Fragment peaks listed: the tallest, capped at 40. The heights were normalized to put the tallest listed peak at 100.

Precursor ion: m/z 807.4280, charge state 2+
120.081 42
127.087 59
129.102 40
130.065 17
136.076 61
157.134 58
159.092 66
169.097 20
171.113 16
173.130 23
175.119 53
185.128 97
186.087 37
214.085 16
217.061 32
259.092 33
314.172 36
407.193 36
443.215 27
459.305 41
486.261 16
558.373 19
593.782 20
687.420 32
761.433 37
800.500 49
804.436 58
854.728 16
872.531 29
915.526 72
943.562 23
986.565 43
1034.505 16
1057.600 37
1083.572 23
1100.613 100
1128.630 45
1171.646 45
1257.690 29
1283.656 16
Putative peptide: ALEEANADLEVK[Carbamyl]IR
Confidence: fairly high, 90%
Modifications: carbamylation on K12
Elemental formula: C68H116N20O25
Monoisotopic mass: 1612.8420 Da
Share of listed intensity explained: 51%
Bond coverage: 11 of 13
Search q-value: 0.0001
Peaks accounted for:
  1100.613 y9
  185.128 b2
  915.526 y7
  157.134 a2
  175.119 y1
  800.500 y6
  1171.646 y10
  986.565 y8
  459.305 y3
  186.087 internal-AN
  314.172 b3
  259.092 internal-EE
  687.420 y5
  443.215 b4
  1083.572 y9-NH3
  558.373 y4
  1283.656 y11-NH3

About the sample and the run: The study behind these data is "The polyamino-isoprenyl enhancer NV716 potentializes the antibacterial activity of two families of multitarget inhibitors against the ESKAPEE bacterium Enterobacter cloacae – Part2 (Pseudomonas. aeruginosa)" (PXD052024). The sample derives from Pseudomonas aeruginosa BWHPSA046. The proteins underwent trypsin digestion. The mass spectrometer was Q Exactive Plus. Where isotope peaks gave a fragment's charge, it was converted to its singly charged m/z.